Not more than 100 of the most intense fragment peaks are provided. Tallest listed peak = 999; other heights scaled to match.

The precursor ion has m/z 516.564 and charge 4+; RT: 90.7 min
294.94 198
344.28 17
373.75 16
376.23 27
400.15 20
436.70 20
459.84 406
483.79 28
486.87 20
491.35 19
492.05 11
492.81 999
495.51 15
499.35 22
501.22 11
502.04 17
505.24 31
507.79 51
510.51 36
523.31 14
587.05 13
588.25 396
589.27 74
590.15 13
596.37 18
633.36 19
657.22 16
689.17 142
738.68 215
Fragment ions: 294.94 = y3++, 376.23 = y1, 510.51 = b7++, 588.25 = y3, 589.27 = y3 isotope, 689.17 = b8++, 738.68 = b9++
Proposed peptides:
1. [TMT6plex]-AVITEEFK[TMT6plex]VPDK[TMT6plex]	99%
Formula: C87[13C]12H162N17[15N]3O26
Share of listed intensity explained: 38%
From protein: Far upstream element (FUSE) binding protein 3 (Fubp3, Q3TIX6)
Residues: 76-87
Taxon: Mus musculus

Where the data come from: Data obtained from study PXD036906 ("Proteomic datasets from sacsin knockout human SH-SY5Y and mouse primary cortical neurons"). Material from Mus musculus was analysed. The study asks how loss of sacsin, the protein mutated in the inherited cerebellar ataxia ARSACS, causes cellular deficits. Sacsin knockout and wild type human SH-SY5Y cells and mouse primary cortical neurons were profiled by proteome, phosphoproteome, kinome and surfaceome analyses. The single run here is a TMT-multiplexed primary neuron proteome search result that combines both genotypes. The proteins had been digested by trypsin. The method of fragmentation was CID. Fragment masses are of low resolution, good to about 0.5 m/z.